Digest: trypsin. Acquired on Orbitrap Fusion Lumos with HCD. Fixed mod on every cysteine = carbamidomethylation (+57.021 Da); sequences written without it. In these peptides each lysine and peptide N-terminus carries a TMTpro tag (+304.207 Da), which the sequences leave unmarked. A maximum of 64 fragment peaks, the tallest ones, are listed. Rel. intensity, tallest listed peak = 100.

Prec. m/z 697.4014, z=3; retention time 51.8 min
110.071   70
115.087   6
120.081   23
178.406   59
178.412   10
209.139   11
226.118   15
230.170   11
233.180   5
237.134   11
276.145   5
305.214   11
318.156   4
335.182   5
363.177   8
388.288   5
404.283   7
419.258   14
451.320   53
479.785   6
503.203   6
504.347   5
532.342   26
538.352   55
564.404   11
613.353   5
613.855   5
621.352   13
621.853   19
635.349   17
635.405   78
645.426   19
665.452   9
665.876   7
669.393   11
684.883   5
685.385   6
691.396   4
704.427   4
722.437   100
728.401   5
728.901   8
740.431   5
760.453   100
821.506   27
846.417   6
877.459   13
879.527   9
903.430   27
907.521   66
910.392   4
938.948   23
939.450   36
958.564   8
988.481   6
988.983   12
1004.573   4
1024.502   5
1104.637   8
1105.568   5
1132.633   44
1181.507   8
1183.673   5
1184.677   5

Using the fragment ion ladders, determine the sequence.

Precursor neutral mass is 2089.182 Da (m/z 697.4014, charge state 3+).

y ladder, read from the C-terminal end, beginning with water plus a proton (19.018):
y1 451.320: +432.302 = K(+304.21)
y2 538.352: +87.032 = S
y3 635.405: +97.053 = P
y4 722.437: +87.032 = S
y5 821.506: +99.069 = V
y6 958.564: +137.058 = H
y8 1183.673: +225.109 = a gap (could be P + Q, in either order)
From the final y ion to the whole peptide (MH+): 906.52 = an unassigned stretch

We read the b series from the N-terminus, starting from a proton (1.007):
b1 419.258: +418.251 = N with the terminal +304.21
b2 532.342: +113.084 = L/I
b3 645.426: +113.084 = L/I
b4 760.453: +115.027 = D
b5 907.521: +147.068 = F
b6 1004.573: +97.052 = P
b7 1132.633: +128.060 = Q

The peptide matched here is NILDFPQHVSPSK; its mass is calculated as 2089.182 Da. The masses do not tell L from I, so that choice is not read from the ladders.

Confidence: 99%
Explained peaks: immonium H = 110.071, immonium F = 120.081, internal HV-CO = 209.139, internal PQ = 226.118, internal HV = 237.134, whole tag = 305.214, internal PQH = 363.177, b1 = 419.258, y1 = 451.320, y6 2+ = 479.785, a2 = 504.347, b2 = 532.342, y2 = 538.352, b8 2+ = 635.349, y3 = 635.405, b3 = 645.426, y9 2+ = 665.876, b9 2+ = 684.883, b9 2+ isotope = 685.385, precursor-H2O 3+ = 691.396, y4-H2O = 704.427, y4 = 722.437, b10 2+ = 728.401, b10 2+ isotope = 728.901, b4 = 760.453, y5 = 821.506, a5 = 879.527, b5 = 907.521, y6 = 958.564, b6 = 1004.573, a7 = 1104.637, b7 = 1132.633, y8 = 1183.673, y8 isotope = 1184.677